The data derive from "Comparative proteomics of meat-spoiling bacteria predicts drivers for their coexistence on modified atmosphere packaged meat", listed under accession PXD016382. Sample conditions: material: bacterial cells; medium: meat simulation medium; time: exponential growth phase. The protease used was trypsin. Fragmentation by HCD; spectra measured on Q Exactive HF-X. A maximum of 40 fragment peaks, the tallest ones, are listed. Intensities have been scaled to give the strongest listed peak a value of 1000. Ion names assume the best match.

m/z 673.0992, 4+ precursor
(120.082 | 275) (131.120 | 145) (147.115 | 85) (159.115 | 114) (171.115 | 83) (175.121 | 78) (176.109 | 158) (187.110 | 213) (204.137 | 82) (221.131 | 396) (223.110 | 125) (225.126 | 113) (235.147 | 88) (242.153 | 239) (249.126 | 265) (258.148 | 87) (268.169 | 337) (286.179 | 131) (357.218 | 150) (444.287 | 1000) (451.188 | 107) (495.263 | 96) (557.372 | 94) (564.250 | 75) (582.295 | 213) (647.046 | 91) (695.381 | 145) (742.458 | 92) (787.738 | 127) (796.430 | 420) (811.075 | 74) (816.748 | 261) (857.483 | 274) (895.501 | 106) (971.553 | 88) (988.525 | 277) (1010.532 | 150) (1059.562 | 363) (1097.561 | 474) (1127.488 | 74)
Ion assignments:
175.121 → y1+ +R
1010.532 → y18++
787.738 → y21+++ +PED
816.748 → y22+++ +S
242.153 → b2+ +IQ
225.126 → b2-NH3+
Call: IQSPEDPEKTLVLIGNGHIDENDR
Assignment confidence: 60%
Not ruled out: none close
Neutral mass: 2688.368 Da
Probable co-eluting peptide: VSVAMDNAIPSIK/2 at m/z 672.87, with y1+ 147.115, b2+ 187.110, b3+ 286.179, b4+ 357.218, y4+ 444.287, y5+ 557.372, y7+ 742.458, y8+ 857.483, y9+ 988.525, y10+ 1059.562